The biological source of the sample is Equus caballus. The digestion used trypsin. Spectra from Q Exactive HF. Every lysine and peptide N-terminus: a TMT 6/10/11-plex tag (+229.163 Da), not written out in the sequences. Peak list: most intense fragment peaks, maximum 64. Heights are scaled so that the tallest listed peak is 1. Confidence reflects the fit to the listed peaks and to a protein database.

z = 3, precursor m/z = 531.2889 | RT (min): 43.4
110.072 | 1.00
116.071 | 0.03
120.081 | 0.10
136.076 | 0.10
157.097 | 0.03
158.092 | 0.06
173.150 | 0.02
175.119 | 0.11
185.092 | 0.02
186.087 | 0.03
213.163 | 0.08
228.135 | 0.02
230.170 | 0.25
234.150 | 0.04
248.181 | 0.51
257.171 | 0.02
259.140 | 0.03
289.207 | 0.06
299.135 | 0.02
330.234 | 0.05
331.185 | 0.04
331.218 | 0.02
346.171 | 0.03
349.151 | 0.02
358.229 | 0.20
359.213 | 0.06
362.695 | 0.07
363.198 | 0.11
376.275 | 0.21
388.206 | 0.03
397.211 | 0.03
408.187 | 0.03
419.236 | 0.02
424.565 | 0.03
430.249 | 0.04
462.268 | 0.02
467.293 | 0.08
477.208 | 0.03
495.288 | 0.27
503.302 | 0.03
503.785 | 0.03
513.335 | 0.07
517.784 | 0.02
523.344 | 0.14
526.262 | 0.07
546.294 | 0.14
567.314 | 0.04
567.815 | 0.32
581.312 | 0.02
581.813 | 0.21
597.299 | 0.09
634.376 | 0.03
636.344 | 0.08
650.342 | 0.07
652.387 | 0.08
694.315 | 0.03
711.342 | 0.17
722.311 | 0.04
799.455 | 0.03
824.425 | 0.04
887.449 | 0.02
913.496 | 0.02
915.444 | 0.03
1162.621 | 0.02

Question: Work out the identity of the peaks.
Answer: 376.275 = y1 +K | 523.344 = y2 +F | 652.387 = y3 +E | 799.455 = y4 +F | 913.496 = y5 +N | 358.229 = b1 +Q | 495.288 = b2 +H | 397.211 = b5^2 +PSN | 634.376 = y3-H2O | 331.185 = b4-H2O^2 | 388.206 = b5-H2O^2 | 526.262 = b7-H2O^2 | 330.234 = a1 | 467.293 = a2 | 157.097 = internal-PS-CO | 185.092 = internal-PS | 299.135 = internal-PSN | 349.151 = internal-SNF | 722.311 = internal-PSNFEF | 110.072 = immonium H | 120.081 = immonium F | 230.170 = tag ion

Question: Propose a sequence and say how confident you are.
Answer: QHPSNFEFK (confident, 99%)

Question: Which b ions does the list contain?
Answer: b1, b2 and b5.

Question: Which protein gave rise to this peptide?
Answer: Nebulin (NEB, F6U1P4), residues 2202 to 2210.

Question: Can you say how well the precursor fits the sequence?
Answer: By calculation the m/z is 531.2926, which means an error of -7.0 ppm.